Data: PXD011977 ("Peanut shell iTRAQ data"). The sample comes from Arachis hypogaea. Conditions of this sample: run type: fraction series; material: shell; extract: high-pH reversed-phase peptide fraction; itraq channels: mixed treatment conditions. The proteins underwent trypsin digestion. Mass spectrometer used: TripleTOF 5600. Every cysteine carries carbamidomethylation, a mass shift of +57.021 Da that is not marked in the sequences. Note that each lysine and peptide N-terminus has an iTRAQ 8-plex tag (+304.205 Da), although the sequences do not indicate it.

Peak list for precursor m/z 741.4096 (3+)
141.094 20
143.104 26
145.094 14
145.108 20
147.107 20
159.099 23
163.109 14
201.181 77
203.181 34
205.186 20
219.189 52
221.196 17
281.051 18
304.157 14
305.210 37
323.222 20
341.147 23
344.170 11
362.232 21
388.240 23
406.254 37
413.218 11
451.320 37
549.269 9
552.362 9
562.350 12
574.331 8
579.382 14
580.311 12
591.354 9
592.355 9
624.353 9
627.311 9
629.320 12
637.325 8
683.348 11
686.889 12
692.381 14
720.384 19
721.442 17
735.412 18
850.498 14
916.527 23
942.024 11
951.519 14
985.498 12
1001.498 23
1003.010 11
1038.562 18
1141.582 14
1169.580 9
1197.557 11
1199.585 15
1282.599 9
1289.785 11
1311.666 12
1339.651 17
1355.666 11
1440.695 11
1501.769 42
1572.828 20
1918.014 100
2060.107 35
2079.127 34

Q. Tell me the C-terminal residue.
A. Lysine [K].

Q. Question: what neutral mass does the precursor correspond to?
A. Multiplying (m/z − 1.00728) by 3 gives a neutral mass of 2221.207 Da.

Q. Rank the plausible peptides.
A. TWQGRPENVEAAQK [confident]

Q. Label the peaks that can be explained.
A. 305.210: whole tag; 341.147: int. PEN; 406.254: b1+; 451.320: y1+; 562.350: y2-NH3+; 574.331: b2-H2O+; 579.382: y2+; 580.311: b7++; 637.325: b8++; 720.384: b3+; 721.442: y4+; 735.412: precursor-H2O+++; 850.498: y5+; 1501.769: b10+; 1572.828: b11+

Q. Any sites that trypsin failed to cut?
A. It has none.

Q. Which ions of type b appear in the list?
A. b1, b3, b7, b8, b10 and b11.

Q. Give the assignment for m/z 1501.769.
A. What appears at m/z 1501.769 is b10+, namely the first 10 residues (TWQGRPENVE), charge 1+.